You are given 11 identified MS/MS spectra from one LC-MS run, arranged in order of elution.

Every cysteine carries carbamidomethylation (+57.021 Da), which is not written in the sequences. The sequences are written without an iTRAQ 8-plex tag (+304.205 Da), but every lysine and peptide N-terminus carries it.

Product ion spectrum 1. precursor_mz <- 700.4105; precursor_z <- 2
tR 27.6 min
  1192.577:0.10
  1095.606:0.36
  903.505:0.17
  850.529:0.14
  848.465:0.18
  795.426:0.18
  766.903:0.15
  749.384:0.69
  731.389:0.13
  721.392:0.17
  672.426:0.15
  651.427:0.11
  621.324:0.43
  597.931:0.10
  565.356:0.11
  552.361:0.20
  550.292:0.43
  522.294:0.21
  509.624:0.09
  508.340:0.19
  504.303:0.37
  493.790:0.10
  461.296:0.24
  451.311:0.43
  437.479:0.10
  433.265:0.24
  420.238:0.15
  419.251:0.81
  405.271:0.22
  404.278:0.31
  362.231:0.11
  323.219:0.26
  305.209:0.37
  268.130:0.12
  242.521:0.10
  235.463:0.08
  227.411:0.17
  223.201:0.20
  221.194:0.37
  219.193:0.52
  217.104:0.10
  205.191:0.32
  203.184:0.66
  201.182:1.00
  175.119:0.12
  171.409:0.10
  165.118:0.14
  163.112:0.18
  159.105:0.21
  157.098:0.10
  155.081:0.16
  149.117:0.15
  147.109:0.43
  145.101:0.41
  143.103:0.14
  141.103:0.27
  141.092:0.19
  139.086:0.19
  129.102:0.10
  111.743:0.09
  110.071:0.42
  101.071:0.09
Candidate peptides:
#1 NMAQVTK | 98%
Mass error: -3.6 ppm
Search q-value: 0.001
Matched peaks: 451.31: y1, 552.36: y2, 651.43: y3, 850.53: y5, 419.25: b1, 550.29: b2, 621.32: b3, 749.38: b4, 848.47: b5, 522.29: a2, 721.39: a4, 101.07: imm Q, 305.21: tag ion

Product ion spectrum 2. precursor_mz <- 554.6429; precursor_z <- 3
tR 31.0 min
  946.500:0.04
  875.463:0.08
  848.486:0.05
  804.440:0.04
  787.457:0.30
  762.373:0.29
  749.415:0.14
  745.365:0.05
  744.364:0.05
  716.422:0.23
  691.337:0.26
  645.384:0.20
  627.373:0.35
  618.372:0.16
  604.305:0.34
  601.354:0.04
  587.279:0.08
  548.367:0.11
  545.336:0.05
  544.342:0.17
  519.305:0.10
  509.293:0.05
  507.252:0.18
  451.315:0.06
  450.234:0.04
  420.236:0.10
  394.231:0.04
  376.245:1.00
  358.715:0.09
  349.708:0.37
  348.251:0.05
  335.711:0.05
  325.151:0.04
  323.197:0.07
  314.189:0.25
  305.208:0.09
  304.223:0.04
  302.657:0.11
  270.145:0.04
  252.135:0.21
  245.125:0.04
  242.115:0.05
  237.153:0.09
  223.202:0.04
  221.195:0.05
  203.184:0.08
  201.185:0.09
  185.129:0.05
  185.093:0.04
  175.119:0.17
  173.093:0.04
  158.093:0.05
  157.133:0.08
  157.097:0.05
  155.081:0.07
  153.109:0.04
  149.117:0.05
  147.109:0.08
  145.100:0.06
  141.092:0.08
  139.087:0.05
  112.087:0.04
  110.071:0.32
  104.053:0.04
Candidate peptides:
#1 APATAALASPGSTSR | 99%
Mass error: +1.1 ppm
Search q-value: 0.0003
Matched peaks: 175.12: y1, 450.23: y4, 507.25: y5, 604.31: y6, 302.66: y6++, 691.34: y7, 762.37: y8, 875.46: y9, 946.50: y10, 376.25: b1, 544.34: b3, 645.38: b4, 716.42: b5, 787.46: b6, 158.09: y1-NH3, 245.13: y2-NH3, 587.28: y6-NH3, 744.36: y8-H2O, 627.37: b4-H2O, 348.25: a1, 155.08: int. PG, 157.10: int. SP-CO, 157.13: int. AL-CO, 173.09: int. AT, 185.09: int. SP, 185.13: int. AL, 242.12: int. SPG, 252.14: int. PAT-H2O, 270.15: int. PAT, 112.09: imm R-NH3

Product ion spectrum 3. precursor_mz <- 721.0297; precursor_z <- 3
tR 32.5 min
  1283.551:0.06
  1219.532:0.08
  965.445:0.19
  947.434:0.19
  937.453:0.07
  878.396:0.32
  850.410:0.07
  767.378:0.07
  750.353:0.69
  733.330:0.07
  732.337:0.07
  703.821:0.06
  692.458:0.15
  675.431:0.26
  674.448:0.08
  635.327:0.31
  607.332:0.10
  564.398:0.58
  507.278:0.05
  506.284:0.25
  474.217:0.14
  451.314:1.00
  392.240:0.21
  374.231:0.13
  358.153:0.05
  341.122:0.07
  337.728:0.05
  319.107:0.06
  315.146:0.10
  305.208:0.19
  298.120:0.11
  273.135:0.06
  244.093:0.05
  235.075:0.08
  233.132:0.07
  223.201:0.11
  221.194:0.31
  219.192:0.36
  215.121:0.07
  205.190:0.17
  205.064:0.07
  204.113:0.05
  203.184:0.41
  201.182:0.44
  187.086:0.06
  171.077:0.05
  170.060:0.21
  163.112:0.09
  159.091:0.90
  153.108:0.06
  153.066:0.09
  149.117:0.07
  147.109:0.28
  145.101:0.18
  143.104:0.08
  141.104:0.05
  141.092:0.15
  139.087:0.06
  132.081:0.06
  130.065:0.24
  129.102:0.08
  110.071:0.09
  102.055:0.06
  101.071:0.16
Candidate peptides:
#1 SNEDQSM[Oxidation]GNWQIK | 99%
Mass error: -2.7 ppm
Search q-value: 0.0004
Matched peaks: 451.31: y1, 564.40: y2, 692.46: y3, 392.24: b1, 506.28: b2, 635.33: b3, 750.35: b4, 965.45: b6, 1283.55: b9, 674.45: y3-H2O, 675.43: y3-NH3, 732.34: b4-H2O, 733.33: b4-NH3, 947.43: b6-H2O, 607.33: a3, 937.45: a6, 205.06: int. M[Oxidation]G, 235.08: int. SM[Oxidation], 244.09: int. NE, 315.15: int. WQ, 319.11: int. M[Oxidation]GN, 101.07: imm Q, 102.06: imm E, 159.09: imm W, 305.21: tag ion

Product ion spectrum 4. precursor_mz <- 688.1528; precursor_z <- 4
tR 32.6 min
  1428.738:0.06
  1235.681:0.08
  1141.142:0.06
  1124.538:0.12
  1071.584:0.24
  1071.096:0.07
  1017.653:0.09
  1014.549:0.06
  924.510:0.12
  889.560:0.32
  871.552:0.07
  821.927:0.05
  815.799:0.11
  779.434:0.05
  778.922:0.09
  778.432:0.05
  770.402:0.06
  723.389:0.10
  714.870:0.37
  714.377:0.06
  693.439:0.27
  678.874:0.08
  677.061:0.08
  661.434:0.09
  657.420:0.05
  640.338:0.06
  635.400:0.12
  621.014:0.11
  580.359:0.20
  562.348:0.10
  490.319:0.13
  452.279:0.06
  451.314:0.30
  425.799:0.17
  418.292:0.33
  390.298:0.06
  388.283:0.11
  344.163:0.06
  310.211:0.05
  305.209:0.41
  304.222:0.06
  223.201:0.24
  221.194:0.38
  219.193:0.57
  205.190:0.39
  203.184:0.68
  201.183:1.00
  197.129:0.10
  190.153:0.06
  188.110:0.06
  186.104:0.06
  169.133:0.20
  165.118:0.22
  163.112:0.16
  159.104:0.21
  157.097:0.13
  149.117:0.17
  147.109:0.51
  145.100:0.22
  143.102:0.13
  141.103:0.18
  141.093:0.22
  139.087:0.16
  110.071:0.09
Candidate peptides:
#1 LKECCDKPLLEK | 90%
Mass error: -4.8 ppm
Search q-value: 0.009
Matched peaks: 451.31: y1, 580.36: y2, 693.44: y3, 418.29: b1, 425.80: b2++, 490.32: b3++, 562.35: y2-H2O, 1141.14: b11-H2O++, 390.30: a1, 305.21: tag ion

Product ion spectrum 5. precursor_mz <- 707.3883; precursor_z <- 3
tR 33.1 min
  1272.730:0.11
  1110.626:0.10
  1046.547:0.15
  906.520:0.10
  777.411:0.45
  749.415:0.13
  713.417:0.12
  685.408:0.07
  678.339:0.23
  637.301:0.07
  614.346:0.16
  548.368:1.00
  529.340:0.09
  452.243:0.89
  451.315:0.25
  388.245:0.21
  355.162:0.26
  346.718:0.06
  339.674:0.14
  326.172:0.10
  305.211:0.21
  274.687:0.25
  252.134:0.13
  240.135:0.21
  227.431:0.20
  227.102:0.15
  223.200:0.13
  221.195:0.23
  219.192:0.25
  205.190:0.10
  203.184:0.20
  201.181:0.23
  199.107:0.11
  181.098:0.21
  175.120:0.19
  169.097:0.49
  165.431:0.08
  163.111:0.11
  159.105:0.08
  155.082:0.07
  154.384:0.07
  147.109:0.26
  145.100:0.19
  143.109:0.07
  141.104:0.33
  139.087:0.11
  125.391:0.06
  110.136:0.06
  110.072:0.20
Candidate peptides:
#1 M[Oxidation]PEVPTAPAADTAPK | 99%
Mass error: -0.7 ppm
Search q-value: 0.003
Matched peaks: 451.32: y1, 548.37: y2, 274.69: y2++, 906.52: y6, 452.24: b1, 678.34: b3, 777.41: b4, 1046.55: b7, 614.35: b3-CH4SO, 749.42: a4, 240.14: int. APA, 326.17: int. PEV, 355.16: int. PAAD, 305.21: tag ion

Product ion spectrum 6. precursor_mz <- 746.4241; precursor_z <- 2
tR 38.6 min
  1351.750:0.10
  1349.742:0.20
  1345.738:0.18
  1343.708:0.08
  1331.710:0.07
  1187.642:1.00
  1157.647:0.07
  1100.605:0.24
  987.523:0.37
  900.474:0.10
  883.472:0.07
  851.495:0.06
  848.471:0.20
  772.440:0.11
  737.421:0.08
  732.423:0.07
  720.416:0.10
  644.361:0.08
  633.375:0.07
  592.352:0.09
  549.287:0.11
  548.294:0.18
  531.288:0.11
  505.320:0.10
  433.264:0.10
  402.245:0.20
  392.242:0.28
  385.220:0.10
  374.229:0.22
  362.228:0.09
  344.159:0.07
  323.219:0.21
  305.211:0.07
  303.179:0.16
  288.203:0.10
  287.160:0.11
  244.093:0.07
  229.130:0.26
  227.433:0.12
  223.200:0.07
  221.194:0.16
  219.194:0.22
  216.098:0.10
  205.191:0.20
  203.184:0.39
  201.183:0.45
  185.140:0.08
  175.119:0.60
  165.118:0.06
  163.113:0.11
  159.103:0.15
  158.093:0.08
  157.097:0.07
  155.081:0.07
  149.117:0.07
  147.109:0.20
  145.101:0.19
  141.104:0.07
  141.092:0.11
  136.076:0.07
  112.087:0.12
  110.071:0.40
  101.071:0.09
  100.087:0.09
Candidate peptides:
#1 SLSQQIENIR | 99%
Mass error: -1.5 ppm
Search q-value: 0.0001
Matched peaks: 175.12: y1, 288.20: y2, 402.25: y3, 531.29: y4, 644.36: y5, 772.44: y6, 900.47: y7, 987.52: y8, 1100.61: y9, 392.24: b1, 505.32: b2, 592.35: b3, 720.42: b4, 848.47: b5, 158.09: y1-NH3, 385.22: y3-NH3, 883.47: y7-NH3, 1187.64: b8-NH3, 737.42: precursor-H2O++, 101.07: imm Q, 112.09: imm R-NH3, 305.21: tag ion

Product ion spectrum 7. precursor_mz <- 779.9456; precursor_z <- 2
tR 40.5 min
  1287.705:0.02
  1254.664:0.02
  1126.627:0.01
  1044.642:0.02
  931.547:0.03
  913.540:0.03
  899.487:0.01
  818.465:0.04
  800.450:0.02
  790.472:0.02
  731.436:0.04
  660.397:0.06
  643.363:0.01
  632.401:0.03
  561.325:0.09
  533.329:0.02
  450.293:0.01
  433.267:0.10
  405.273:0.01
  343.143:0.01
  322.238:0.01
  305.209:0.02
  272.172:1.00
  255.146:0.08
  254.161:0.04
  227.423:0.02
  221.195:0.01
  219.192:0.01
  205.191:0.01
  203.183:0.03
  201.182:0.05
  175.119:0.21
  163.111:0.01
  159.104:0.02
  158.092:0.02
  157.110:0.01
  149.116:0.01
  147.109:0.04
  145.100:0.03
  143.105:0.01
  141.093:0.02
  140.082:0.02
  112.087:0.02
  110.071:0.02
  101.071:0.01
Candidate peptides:
#1 QQVASLIGADPR | 99%
Mass error: -1.0 ppm
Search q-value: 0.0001
Matched peaks: 175.12: y1, 272.17: y2, 899.49: y9, 1126.63: y11, 433.27: b1, 561.33: b2, 660.40: b3, 731.44: b4, 818.47: b5, 931.55: b6, 1044.64: b7, 1287.71: b10, 157.11: y1-H2O, 158.09: y1-NH3, 254.16: y2-H2O, 255.15: y2-NH3, 643.36: b3-NH3, 800.45: b5-H2O, 913.54: b6-H2O, 405.27: a1, 533.33: a2, 632.40: a3, 790.47: a5, 101.07: imm Q, 112.09: imm R-NH3, 305.21: tag ion

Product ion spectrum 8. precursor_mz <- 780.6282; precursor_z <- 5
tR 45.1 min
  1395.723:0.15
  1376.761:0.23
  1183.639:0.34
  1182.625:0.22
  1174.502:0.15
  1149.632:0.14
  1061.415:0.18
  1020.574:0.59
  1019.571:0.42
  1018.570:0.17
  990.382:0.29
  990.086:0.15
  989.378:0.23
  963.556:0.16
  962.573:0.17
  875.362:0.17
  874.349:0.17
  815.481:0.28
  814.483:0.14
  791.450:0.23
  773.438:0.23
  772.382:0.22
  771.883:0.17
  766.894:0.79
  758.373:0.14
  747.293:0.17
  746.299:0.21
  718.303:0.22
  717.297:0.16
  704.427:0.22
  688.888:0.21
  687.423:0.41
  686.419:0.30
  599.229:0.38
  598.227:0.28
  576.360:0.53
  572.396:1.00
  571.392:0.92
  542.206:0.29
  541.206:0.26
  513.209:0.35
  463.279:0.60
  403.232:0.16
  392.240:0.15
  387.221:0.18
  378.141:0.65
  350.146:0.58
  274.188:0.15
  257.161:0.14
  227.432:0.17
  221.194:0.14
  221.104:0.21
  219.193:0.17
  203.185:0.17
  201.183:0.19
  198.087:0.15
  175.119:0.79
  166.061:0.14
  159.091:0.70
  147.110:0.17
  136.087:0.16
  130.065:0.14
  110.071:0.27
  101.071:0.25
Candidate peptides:
#1 SALQSINEWAAQTTDGKLPEVTKDVER | 90%
Mass error: -4.0 ppm
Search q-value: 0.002
Matched peaks: 175.12: y1, 403.23: y3, 1376.76: y9, 688.89: y9++, 990.09: y12++, 392.24: b1, 463.28: b2, 576.36: b3, 704.43: b4, 791.45: b5, 1018.57: b7, 686.42: b4-H2O, 773.44: b5-H2O, 101.07: imm Q, 159.09: imm W

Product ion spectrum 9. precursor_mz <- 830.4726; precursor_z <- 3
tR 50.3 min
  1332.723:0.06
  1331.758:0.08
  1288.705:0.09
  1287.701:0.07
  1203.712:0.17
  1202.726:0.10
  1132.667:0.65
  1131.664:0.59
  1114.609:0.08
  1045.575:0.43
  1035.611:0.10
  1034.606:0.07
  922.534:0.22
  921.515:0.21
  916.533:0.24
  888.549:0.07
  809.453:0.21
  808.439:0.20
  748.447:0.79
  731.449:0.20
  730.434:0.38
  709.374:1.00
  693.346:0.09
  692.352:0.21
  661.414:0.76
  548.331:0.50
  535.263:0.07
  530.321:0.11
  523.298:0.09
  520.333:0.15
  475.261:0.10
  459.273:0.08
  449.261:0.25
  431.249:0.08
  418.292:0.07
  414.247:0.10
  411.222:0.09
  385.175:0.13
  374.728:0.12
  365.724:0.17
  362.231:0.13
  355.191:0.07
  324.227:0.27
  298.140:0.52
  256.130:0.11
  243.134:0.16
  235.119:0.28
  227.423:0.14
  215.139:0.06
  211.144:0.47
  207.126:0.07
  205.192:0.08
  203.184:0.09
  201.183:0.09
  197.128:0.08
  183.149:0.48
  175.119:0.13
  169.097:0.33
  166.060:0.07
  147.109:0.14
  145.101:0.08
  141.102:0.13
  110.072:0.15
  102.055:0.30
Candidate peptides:
#1 GSVISPAELEAPILVPHTAQR | 99%
Mass error: +0.1 ppm
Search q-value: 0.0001
Matched peaks: 175.12: y1, 475.26: y4, 709.37: y6, 355.19: y6++, 808.44: y7, 921.52: y8, 1034.61: y9, 1131.66: y10, 1331.76: y12, 362.23: b1, 449.26: b2, 548.33: b3, 661.41: b4, 748.45: b5, 916.53: b7, 1045.58: b8, 1287.70: b10, 692.35: y6-NH3, 431.25: b2-H2O, 530.32: b3-H2O, 730.43: b5-H2O, 520.33: a3, 141.10: int. PA-CO, 169.10: int. PA, 183.15: int. PI-CO, 197.13: int. VP, 211.14: int. PI, 215.14: int. EL-CO, 235.12: int. PH, 243.13: int. EL, 256.13: int. SPA, 298.14: int. PAE, 324.23: int. PIL, 411.22: int. PAEL, 535.26: int. PHTAQ, 102.06: imm E, 110.07: imm H, 1132.67: y10 13C, 1288.71: b10 13C

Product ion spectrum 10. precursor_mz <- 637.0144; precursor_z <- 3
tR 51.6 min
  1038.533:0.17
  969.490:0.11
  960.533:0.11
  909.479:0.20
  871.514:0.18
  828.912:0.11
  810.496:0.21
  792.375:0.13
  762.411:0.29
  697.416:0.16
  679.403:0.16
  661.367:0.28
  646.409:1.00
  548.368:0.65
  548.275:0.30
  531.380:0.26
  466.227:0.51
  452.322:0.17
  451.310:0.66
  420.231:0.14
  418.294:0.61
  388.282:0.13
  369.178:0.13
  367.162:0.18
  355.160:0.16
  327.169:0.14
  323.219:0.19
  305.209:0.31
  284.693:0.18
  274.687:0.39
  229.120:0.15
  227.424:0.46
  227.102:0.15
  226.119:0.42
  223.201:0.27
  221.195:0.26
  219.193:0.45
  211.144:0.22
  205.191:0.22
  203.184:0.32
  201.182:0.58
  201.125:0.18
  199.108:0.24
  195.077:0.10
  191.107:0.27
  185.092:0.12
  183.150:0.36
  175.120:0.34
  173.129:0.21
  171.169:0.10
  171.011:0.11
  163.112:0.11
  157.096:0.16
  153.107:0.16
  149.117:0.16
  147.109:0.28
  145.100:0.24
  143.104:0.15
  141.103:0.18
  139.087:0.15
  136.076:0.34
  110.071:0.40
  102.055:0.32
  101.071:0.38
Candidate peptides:
#1 LLDPQEFTLSGTQR | 99%
Mass error: -2.4 ppm
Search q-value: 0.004
Matched peaks: 175.12: y1, 548.28: y5, 661.37: y6, 762.41: y7, 909.48: y8, 1038.53: y9, 418.29: b1, 531.38: b2, 646.41: b3, 871.51: b5, 355.16: int. PQE, 101.07: imm Q, 102.06: imm E

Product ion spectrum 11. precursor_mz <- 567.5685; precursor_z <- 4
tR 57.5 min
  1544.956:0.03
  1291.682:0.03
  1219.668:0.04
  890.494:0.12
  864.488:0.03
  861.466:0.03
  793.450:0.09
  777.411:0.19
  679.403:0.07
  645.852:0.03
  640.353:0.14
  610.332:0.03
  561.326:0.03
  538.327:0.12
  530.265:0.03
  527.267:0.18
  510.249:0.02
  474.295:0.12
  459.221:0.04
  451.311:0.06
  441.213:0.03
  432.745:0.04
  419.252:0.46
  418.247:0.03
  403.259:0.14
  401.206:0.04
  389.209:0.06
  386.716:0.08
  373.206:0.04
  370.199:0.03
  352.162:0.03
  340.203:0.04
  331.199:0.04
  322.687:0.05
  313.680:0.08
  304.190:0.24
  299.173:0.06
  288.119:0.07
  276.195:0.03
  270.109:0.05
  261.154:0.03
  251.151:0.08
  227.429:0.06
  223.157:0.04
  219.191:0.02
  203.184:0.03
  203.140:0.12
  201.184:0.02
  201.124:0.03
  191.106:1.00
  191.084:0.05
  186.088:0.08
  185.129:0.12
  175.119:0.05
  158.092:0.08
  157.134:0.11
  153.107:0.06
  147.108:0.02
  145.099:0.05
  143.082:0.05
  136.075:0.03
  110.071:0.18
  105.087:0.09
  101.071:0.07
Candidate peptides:
#1 NFLNAIATDIIHLHSQR | 99%
Mass error: -1.8 ppm
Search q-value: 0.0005
Matched peaks: 175.12: y1, 527.27: y4, 640.35: y5, 777.41: y6, 389.21: y6++, 890.49: y7, 610.33: y10++, 645.85: y11++, 419.25: b1, 679.40: b3, 793.45: b4, 864.49: b5, 158.09: y1-NH3, 538.33: a2, 270.11: int. ATD-H2O, 288.12: int. ATD, 299.17: int. LNA, 401.21: int. IATD, 101.07: imm Q, 110.07: imm H

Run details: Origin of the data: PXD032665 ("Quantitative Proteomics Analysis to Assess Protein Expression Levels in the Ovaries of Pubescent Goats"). The sample was sourced from Capra hircus. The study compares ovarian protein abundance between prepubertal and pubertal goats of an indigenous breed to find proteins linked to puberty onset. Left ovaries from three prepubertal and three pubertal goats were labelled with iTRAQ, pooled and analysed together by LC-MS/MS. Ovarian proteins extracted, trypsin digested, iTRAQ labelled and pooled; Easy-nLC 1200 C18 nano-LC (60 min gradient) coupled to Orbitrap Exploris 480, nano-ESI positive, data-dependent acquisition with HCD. The sample: strain: Anhui white goat; material: ovary; itraq mix: prepubertal and pubertal ovaries. Proteins were digested with trypsin.